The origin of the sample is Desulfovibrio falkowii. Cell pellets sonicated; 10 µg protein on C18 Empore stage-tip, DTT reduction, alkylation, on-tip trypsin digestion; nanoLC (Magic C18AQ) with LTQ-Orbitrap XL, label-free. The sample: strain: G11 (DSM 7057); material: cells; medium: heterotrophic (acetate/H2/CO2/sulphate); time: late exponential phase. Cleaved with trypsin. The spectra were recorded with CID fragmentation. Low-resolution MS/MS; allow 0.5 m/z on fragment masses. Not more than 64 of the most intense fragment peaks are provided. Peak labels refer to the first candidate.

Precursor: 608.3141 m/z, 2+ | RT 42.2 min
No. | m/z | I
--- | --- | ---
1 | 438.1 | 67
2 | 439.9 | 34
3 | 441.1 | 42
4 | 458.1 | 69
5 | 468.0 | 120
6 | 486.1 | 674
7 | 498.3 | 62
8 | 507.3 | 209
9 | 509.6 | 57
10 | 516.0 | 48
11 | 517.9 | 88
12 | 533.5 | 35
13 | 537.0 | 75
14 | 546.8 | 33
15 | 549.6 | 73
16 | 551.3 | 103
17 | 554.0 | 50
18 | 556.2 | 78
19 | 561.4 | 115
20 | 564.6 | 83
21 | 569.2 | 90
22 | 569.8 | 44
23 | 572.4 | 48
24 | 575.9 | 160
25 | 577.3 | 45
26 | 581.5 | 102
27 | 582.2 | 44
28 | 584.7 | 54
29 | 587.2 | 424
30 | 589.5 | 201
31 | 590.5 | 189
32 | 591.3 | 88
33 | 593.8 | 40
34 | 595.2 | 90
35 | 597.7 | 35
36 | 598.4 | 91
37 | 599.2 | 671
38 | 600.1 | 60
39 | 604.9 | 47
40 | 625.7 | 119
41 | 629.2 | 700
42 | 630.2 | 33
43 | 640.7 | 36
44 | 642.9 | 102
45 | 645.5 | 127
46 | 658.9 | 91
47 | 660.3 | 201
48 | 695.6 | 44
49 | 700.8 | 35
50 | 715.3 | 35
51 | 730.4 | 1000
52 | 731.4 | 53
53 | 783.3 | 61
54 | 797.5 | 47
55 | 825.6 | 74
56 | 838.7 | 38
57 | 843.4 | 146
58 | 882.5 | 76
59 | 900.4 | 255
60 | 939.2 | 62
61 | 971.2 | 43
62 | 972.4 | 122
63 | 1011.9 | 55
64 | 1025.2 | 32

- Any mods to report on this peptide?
  No modifications to list.

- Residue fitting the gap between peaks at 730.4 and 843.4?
  The residue mass of leucine or isoleucine (L/I) is 113.1, which matches the gap of 113.0.

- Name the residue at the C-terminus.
  K, that is, lysine.

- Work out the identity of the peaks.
  y(6): 629.2
y(7): 730.4
y(8): 843.4
y(9): 900.4
y(10)++: 507.3
b(5): 486.1
b(6): 587.2
b(8): 783.3
y(9)-H2O: 882.5
b(5)-H2O: 468.0
b(6)-H2O: 569.2
a(5): 458.1
prec-H2O++: 599.2
y(6) isotope: 630.2
y(7) isotope: 731.4

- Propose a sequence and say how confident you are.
  #1 SDLGLTPVNDGK (0.99)

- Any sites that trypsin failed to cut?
  None were missed.